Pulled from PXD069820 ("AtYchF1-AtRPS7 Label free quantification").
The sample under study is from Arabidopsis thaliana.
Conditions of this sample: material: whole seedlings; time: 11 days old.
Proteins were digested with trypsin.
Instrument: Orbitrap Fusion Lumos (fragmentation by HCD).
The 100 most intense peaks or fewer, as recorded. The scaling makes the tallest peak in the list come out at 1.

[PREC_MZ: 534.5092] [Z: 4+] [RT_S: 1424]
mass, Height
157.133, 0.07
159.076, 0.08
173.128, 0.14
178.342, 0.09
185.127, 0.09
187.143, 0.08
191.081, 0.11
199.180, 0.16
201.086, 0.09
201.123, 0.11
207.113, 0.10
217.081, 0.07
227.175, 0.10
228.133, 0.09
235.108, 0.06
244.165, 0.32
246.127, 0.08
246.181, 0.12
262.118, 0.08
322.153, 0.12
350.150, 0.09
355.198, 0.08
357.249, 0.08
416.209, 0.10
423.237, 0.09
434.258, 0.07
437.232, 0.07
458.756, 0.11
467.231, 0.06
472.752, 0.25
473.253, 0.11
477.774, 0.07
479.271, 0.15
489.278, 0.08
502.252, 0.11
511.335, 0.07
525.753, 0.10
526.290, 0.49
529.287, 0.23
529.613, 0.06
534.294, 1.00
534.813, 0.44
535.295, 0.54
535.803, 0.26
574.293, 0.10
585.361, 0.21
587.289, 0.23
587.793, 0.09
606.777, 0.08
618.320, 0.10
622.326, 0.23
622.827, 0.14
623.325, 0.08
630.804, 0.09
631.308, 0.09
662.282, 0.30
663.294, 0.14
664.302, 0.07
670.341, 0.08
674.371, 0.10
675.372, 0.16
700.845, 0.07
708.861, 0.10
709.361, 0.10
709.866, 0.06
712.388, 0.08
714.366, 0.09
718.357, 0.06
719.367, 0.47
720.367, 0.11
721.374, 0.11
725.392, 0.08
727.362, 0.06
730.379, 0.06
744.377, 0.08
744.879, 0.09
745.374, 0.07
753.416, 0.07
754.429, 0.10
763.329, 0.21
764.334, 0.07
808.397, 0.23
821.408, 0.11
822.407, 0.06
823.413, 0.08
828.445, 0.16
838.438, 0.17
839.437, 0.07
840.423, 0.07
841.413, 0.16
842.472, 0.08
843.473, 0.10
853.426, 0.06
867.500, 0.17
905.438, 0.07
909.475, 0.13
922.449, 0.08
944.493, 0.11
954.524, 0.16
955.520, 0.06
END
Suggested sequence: RKDTVC[+57.0215]IALADETC[+57.0215]EEPK, probability 90%
Modifications: carbamidomethylation on C6 and carbamidomethylation on C14
Elemental formula: C87H147N25O33S2
Theoretical neutral mass: 2134.0035 Da
Precursor error: +2.0 ppm
Explained intensity: 17%
Bonds covered: 8 of 17
Neutral mass: 2134.008 Da
Residues whose order the peaks leave open: R1-I7, A10-D11, P17-K18
Labelled peaks: 244.17: y2, 502.25: y4, 662.28: y5, 763.33: y6, 437.23: b7++, 944.49: b8, 472.75: b8++, 529.29: b9++, 622.33: b11++, 355.20: y3-H2O, 473.25: b8++ isotope, 622.83: b11++ isotope, 623.33: b11++ 2nd isotope, 764.33: y6 isotope